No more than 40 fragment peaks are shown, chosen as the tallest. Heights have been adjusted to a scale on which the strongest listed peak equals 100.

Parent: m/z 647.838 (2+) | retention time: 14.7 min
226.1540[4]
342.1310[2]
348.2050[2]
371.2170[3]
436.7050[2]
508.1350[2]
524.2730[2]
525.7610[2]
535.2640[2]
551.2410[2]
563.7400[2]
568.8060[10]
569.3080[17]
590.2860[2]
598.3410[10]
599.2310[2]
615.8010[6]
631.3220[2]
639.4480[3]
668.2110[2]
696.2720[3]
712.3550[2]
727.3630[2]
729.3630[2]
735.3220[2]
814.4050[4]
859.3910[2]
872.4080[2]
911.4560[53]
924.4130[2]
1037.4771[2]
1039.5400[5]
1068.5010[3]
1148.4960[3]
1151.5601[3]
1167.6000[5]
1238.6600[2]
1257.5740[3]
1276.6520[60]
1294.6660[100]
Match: GTPKPSEGTPAPR
Confidence: 99%
Chemical formula: C55H91N17O19 | Explained intensity: 55% | Cleavages seen: 6 of 12 | Protein: MICAL-like protein 1 (MICALL1, Q8N3F8) | Location: 354-366 | Species: Homo sapiens | Stretches of unproven order: G1-T2, G8-R13
Peak identities:
- y5-NH3, 524.27
- y11++, 568.81
- y6, 598.34
- y7, 727.36
- y8, 814.41
- y9, 911.46
- y10, 1039.54
- prec, 1294.67

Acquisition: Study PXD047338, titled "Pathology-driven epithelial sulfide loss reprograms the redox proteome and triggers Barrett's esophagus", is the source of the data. The sample originates from Homo sapiens. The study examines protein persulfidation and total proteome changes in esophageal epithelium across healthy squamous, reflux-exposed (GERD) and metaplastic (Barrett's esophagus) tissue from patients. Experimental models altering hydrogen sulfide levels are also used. Sample details: material: esophageal biopsy. The sample was digested using trypsin. Spectra were acquired on timsTOF Pro 2.